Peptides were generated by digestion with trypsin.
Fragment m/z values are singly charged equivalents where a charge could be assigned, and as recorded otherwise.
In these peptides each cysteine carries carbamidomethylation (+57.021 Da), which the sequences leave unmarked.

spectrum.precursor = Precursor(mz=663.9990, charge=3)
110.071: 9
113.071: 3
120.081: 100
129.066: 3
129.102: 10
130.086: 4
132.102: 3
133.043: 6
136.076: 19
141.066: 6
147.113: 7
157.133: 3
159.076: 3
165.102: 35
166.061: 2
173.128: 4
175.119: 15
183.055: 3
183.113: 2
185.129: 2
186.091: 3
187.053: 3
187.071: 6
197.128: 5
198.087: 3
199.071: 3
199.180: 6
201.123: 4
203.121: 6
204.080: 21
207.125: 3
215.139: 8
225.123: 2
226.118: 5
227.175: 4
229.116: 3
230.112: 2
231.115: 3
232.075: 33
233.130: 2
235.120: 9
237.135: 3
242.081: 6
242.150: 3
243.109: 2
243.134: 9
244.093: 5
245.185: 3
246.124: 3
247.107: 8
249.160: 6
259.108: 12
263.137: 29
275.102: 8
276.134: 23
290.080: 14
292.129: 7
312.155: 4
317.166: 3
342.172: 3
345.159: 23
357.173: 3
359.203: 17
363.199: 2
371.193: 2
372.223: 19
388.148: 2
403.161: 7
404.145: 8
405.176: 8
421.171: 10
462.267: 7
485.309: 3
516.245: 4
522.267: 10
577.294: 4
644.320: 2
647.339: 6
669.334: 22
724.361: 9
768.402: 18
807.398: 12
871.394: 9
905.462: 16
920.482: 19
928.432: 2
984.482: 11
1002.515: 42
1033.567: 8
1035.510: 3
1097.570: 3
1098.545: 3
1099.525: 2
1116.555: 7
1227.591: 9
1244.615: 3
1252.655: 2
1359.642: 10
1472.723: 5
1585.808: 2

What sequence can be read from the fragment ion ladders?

Precursor neutral mass is 1988.975 Da (m/z 663.9990, charge state 3+).

y series (read from the C-terminus; start 19.018, water plus a proton):
y1 175.119: +156.101 = R
y3 359.203: +184.084 = a mass that would fit P + S
y4 522.267: +163.064 = Y
y5 669.334: +147.067 = F
y6 768.402: +99.068 = V
y7 905.462: +137.060 = H
y8 1002.515: +97.053 = P
y9 1116.555: +114.040 = N
y10 1244.615: +128.060 = Q
y11 1359.642: +115.027 = D
y12 1472.723: +113.081 = L/I
y13 1585.808: +113.085 = L/I
Interval from the last y ion to the full peptide (MH+): 404.17 = a gap, left open

For the b series, read from the N-terminus and start from a proton (1.007):
b2 276.134: +275.127 = a mass that would fit F + Q, or K + M(+15.99)
b3 405.176: +129.042 = E

Together the steps give <275.127>ELLDQNPHVFY<184.084>R, with each open stretch written as its mass. Mass does not tell L from I, so L stands for either.

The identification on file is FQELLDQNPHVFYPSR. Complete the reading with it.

Gap 275.127 -> FQ (275.127)
Gap 184.084 -> PS (184.085)
Peptide mass: 1988.974 Da (calculated).

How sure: 99%
Ions assigned:
immonium H	110.071
immonium F	120.081
immonium Y	136.076
y1	175.119
int. LL-CO	199.180
int. LD-CO	201.123
int. PH-CO	207.125
int. EL-CO	215.139
int. EL-H2O	225.123
int. LL	227.175
int. LD	229.116
int. PH	235.120
int. HV	237.135
int. QN	243.109
int. EL	243.134
int. DQ	244.093
b2-NH3	259.108
b2	276.134
y3-NH3	342.172
int. LDQ	357.173
y3	359.203
int. QEL	371.193
b3-NH3	388.148
b3	405.176
y4	522.267
int. PHVFY	644.320
y5	669.334
y6	768.402
y7	905.462
y8	1002.515
y9-H2O	1098.545
y9-NH3	1099.525
y9	1116.555
y10-NH3	1227.591
y10	1244.615
y11	1359.642
y12	1472.723
y13	1585.808